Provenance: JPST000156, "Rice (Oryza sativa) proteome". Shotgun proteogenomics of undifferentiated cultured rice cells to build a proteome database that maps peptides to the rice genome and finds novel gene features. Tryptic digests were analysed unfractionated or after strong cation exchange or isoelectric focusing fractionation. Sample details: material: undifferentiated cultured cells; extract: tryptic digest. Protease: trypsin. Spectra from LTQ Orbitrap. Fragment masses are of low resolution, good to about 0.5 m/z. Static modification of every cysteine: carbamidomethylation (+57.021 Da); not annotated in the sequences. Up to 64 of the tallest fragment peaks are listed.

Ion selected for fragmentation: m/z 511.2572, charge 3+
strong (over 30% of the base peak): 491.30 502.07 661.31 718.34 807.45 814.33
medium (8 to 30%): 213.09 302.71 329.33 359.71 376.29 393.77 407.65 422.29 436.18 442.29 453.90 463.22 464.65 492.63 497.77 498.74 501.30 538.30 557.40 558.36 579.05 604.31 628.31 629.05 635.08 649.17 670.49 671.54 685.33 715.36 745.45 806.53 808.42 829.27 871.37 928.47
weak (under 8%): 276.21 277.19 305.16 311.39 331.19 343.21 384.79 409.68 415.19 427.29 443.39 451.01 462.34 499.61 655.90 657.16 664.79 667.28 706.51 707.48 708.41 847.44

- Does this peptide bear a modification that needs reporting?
  None.

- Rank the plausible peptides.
  1) VMHGIFEGGLDATGK (confidence 99%)

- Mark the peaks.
  y5 = 491.30, y8 = 718.34, y7 = 661.31, b7 = 814.33, y8++ = 359.71, b7++ = 407.65, y4 = 376.29, b6 = 685.33, y6 = 604.31, b5 = 538.30, b9++ = 464.65, b8++ = 436.18, b9 = 928.47, y10++ = 497.77, b11++ = 579.05, b8 = 871.37, b2-H2O or b4++ = 213.09, y6++ = 302.71, b13-H2O++ = 655.90, y9 = 847.44, b6-H2O = 667.28, y7++ = 331.19, b13++ = 664.79, b6++ = 343.21, y3 = 305.16, y9-H2O++ = 415.19, b8-H2O++ = 427.29

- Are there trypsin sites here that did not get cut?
  The peptide contains none.

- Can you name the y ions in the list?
  y3, y4, y5, y6, y7, y8, y9 and y10.

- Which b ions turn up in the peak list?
  b5, b6, b7, b8, b9, b11 and b13.